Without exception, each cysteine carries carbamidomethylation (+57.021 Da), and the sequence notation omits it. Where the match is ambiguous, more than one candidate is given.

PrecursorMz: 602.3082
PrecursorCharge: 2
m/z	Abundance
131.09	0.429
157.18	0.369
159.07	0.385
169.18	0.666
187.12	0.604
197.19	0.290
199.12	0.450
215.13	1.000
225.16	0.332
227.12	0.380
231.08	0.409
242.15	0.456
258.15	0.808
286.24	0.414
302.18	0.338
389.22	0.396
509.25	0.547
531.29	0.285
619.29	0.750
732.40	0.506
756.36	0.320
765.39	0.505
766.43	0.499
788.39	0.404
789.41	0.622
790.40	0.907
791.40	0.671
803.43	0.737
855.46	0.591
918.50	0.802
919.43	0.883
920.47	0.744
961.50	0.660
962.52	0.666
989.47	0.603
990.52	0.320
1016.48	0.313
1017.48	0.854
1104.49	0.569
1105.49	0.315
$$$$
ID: VDADALTELEK (99%)
Chemical formula: C51H86N12O21; Calculated monoisotopic mass: 1202.6030 Da; Precursor error: -1.0 ppm; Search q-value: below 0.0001; Protein match: Phosphomethylpyrimidine synthase (thiC, Q111Z9); Residues: 464-474; Neutral mass: 1202.602 Da; Residues the ladder does not order: T7-E8, L9-K11
Peak identities: a2 = 187.12; b2-H2O = 197.19; b2 = 215.13; a3 = 258.15; b3 = 286.24; y3 = 389.22; y5 = 619.29; y6 = 732.40; y7 = 803.43; y8 = 918.50; y9 = 989.47; y9 13C = 990.52; y10 = 1104.49; y10 13C = 1105.49

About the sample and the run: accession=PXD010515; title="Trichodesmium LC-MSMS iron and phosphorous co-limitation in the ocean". Species sampled: Trichodesmium erythraeum IMS101. Experimental condition: strain: IMS101. The peptides result from digestion with trypsin. What were the spectra measured on? Orbitrap Fusion. MS2 resolution: low (0.5 m/z tolerance).